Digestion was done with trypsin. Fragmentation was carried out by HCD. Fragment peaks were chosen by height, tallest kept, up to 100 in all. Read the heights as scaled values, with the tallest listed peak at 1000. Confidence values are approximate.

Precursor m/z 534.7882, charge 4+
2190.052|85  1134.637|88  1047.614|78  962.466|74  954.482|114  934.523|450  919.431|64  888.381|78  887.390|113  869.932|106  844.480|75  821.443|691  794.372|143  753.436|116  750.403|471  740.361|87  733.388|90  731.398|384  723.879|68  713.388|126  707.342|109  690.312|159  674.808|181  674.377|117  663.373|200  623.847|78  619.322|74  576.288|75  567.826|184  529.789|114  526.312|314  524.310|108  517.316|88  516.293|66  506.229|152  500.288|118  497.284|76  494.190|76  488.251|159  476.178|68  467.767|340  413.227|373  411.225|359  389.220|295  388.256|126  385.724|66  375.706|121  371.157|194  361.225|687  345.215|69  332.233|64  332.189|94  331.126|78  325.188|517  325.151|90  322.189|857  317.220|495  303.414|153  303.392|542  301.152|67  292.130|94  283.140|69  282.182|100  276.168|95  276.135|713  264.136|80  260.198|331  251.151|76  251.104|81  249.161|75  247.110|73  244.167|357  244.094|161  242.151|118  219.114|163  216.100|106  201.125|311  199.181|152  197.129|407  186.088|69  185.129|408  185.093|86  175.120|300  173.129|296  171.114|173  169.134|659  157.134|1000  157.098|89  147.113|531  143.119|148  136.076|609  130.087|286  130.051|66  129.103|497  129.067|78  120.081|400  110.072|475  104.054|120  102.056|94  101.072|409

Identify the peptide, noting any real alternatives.
ALPVQYSDQSIIASHLHTR
Probability correct: 99%

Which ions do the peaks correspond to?
| m/z | ion |
|---|---|
| 101.072 | imm(Q) |
| 110.072 | imm(H) |
| 136.076 | imm(Y) |
| 157.134 | a2 |
| 175.120 | y1 |
| 185.129 | b2 |
| 276.168 | y2 |
| 282.182 | b3 |
| 325.188 | int(PVQ) |
| 331.126 | int(SDQ) |
| 332.189 | y5^2 |
| 375.706 | y6^2 |
| 411.225 | y7^2 |
| 413.227 | y3 |
| 467.767 | y8^2 |
| 488.251 | int(PVQY) |
| 494.190 | int(QYSD) |
| 524.310 | y9^2 |
| 526.312 | y4 |
| 567.826 | y10^2 |
| 663.373 | y5 |
| 690.312 | int(PVQYSD) |
| 723.879 | y13-H2O^2 |
| 750.403 | y6 |
| 821.443 | y7 |
| 869.932 | y15-NH3^2 |
| 934.523 | y8 |
| 1047.614 | y9 |
| 1134.637 | y10 |

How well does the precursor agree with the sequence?
The calculated m/z comes out at 534.7854, for an error of +5.3 ppm.

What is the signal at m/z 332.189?
The signal at m/z 332.189 corresponds to y5^2, namely the last 5 residues (HLHTR), charge 2+.

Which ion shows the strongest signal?
What appears at m/z 157.134 is a2, namely the first 2 residues (AL), charge 1+, minus CO.

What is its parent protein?
Aminomethyltransferase (Gcst, Q5BII9), residues 52 to 70.